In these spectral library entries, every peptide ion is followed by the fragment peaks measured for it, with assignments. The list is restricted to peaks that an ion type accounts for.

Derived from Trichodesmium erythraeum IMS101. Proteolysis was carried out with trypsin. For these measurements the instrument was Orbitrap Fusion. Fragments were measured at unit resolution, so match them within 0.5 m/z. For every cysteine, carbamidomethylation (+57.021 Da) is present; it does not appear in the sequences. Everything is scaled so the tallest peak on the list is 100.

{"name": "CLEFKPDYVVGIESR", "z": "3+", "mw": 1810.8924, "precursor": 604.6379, "peaks": [[133.11, 8, "a1+"], [136.12, 11, "Imm-Y"], [175.15, 6, "y1+"], [246.12, 46, "a2+"], [262.14, 28, "y2+"], [274.07, 13, "b2+"], [391.14, 11, "y3+"], [403.14, 20, "b3+"], [404.15, 7, "b3+ 13C"], [504.23, 17, "y4+"], [505.25, 7, "y4+ 13C"], [550.25, 7, "b4+"], [561.26, 100, "y5+"], [562.26, 39, "y5+ 13C"], [660.31, 53, "y6+"], [759.39, 18, "y7+"], [922.48, 14, "y8+"], [923.46, 8, "y8+ 13C"], [1053.39, 9, "b8+"], [1134.53, 31, "y10+"]]}
Estimated probability: 99%

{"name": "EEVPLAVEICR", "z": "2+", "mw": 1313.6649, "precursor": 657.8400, "peaks": [[157.06, 20, "y1-H2O+"], [175.10, 20, "y1+"], [231.04, 27, "a2+"], [240.98, 25, "b2-H2O+"], [259.12, 50, "b2+"], [448.21, 26, "y3+"], [577.25, 28, "y4+"], [676.27, 53, "y5+"], [747.36, 72, "y6+"], [860.50, 30, "y7+"], [957.44, 100, "y8+"], [958.44, 47, "y8+ 13C"]]}
Estimated probability: 99%